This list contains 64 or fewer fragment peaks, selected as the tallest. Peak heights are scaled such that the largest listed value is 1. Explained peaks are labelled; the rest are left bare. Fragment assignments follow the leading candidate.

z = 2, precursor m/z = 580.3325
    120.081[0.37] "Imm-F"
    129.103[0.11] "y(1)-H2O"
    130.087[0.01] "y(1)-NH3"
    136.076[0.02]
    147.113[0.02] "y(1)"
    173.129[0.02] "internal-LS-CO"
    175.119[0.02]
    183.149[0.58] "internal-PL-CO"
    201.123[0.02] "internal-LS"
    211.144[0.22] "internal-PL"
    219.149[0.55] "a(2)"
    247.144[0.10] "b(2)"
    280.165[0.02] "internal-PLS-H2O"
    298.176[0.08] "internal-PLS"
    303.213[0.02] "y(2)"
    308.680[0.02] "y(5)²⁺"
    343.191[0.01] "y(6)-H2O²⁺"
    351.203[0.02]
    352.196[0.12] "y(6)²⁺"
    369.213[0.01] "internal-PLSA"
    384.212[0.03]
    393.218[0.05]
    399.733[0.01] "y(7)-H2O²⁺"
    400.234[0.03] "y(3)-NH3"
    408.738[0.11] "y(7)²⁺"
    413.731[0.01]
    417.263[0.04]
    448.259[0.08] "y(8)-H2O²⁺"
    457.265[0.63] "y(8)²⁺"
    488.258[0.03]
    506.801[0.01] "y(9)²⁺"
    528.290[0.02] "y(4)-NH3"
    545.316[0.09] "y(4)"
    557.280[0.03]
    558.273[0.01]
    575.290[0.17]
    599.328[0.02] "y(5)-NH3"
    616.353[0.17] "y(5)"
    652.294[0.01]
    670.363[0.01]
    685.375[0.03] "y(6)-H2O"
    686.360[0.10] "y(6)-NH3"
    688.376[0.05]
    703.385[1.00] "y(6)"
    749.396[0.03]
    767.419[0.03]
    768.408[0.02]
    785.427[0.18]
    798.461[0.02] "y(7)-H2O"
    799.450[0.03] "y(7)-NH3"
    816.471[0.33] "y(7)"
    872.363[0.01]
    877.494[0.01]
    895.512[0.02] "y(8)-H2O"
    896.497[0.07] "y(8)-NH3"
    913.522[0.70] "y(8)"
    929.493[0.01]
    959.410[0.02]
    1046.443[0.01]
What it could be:
* FVPLSAQNRK 99%
Elemental formula: C52H86N16O14 | Monoisotopic mass: 1158.6509 Da | Share of listed intensity explained: 87% | Cleavages seen: 8 of 9 | Order not shown by the fragments: Q7-N8

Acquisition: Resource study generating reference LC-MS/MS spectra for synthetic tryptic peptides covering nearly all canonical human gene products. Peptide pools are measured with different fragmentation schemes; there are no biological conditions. Sample conditions: run type: standard. Fragmentation = HCD. Sample: chemically synthesised peptides.